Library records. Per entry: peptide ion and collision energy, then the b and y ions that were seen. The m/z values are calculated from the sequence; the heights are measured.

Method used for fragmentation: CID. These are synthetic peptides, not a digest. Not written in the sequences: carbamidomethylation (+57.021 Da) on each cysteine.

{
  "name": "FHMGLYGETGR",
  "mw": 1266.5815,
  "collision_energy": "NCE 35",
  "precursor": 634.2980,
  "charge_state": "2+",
  "peakList": [[232.140, 1, "y2"], [260.130, 1, "y5++"], [285.135, 49, "b2"], [293.644, 1, "b5++"], [333.188, 5, "y3"], [341.661, 1, "y6++"], [375.176, 1, "b6++"], [398.203, 4, "y7++"], [403.686, 1, "b7++"], [416.175, 29, "b3"], [426.714, 1, "y8++"], [462.231, 2, "y4"], [468.208, 1, "b8++"], [473.197, 3, "b4"], [492.234, 1, "y9++"], [518.732, 1, "b9++"], [519.252, 16, "y5"], [547.242, 1, "b10++"], [560.764, 29, "y10++"], [586.281, 17, "b5"], [682.315, 32, "y6"], [749.344, 13, "b6"], [795.400, 8, "y7"], [806.365, 2, "b7"], [852.421, 60, "y8"], [935.408, 4, "b8"], [983.461, 100, "y9"], [1036.456, 1, "b9"], [1093.477, 1, "b10"], [1120.520, 1, "y10"]]
}

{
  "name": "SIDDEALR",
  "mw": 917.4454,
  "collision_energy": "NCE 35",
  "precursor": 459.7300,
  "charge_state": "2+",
  "peakList": [[175.119, 2, "y1"], [201.123, 21, "b2"], [288.203, 3, "y2"], [302.158, 1, "y5++"], [316.150, 4, "b3"], [359.240, 5, "y3"], [416.214, 2, "y7++"], [431.177, 2, "b4"], [488.283, 4, "y4"], [560.220, 1, "b5"], [603.310, 8, "y5"], [631.257, 1, "b6"], [718.337, 100, "y6"], [744.341, 2, "b7"], [831.421, 1, "y7"]]
}

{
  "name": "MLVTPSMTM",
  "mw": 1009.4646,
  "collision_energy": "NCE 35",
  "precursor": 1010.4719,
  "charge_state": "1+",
  "peakList": [[344.200, 1, "b3"], [382.146, 2, "y3"], [445.248, 3, "b4"], [469.179, 1, "y4"], [542.301, 3, "b5"], [566.231, 100, "y5"], [629.333, 4, "b6"], [667.279, 40, "y6"], [760.373, 26, "b7"], [766.347, 6, "y7"], [861.421, 22, "b8"], [879.431, 1, "y8"]]
}

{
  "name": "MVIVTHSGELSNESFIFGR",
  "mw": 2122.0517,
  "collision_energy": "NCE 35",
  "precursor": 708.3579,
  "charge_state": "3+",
  "peakList": [[231.116, 3, "b2"], [232.140, 3, "y2"], [341.191, 1, "b6++"], [344.200, 1, "b3"], [363.700, 1, "y6++"], [379.209, 22, "y3"], [428.222, 2, "y7++"], [443.269, 1, "b4"], [477.739, 5, "b9++"], [485.243, 4, "y8++"], [492.293, 27, "y4"], [528.759, 5, "y9++"], [534.281, 4, "b10++"], [544.316, 4, "b5"], [577.797, 8, "b11++"], [585.301, 10, "y10++"], [634.819, 10, "b12++"], [639.361, 23, "y5"], [649.822, 5, "y11++"], [678.333, 10, "y12++"], [681.375, 9, "b6"], [699.340, 100, "b13++"], [726.393, 28, "y6"], [742.856, 13, "b14++"], [768.407, 3, "b7"], [790.379, 2, "y14++"], [816.390, 15, "b15++"], [855.436, 12, "y7"], [872.932, 20, "b16++"], [946.979, 27, "y17++"], [954.471, 11, "b9"], [969.479, 8, "y8"], [996.513, 3, "y18++"], [1056.511, 8, "y9"], [1067.555, 8, "b10"], [1154.587, 4, "b11"], [1169.595, 1, "y10"], [1268.630, 1, "b12"], [1397.673, 1, "b13"]]
}

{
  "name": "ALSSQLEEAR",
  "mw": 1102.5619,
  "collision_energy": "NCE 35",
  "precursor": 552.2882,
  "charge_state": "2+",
  "peakList": [[175.119, 12, "y1"], [185.128, 18, "b2"], [246.156, 12, "y2"], [272.160, 21, "b3"], [309.166, 2, "y5++"], [359.193, 8, "b4"], [373.196, 18, "y6++"], [375.199, 34, "y3"], [416.712, 23, "y7++"], [460.228, 100, "y8++"], [487.251, 22, "b5"], [504.241, 36, "y4"], [516.770, 29, "y9++"], [600.335, 16, "b6"], [617.325, 56, "y5"], [729.378, 28, "b7"], [745.384, 31, "y6"], [832.416, 61, "y7"], [858.420, 15, "b8"], [919.448, 70, "y8"], [929.457, 12, "b9"], [1032.532, 1, "y9"]]
}

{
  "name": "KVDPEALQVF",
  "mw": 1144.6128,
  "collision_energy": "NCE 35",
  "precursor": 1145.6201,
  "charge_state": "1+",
  "peakList": [[343.198, 1, "b3"], [393.213, 1, "y3"], [440.250, 1, "b4"], [506.297, 1, "y4"], [569.293, 6, "b5"], [577.334, 1, "y5"], [640.330, 8, "b6"], [706.377, 1, "y6"], [753.414, 53, "b7"], [803.430, 65, "y7"], [881.473, 32, "b8"], [918.457, 2, "y8"], [980.541, 100, "b9"], [1017.525, 1, "y9"]]
}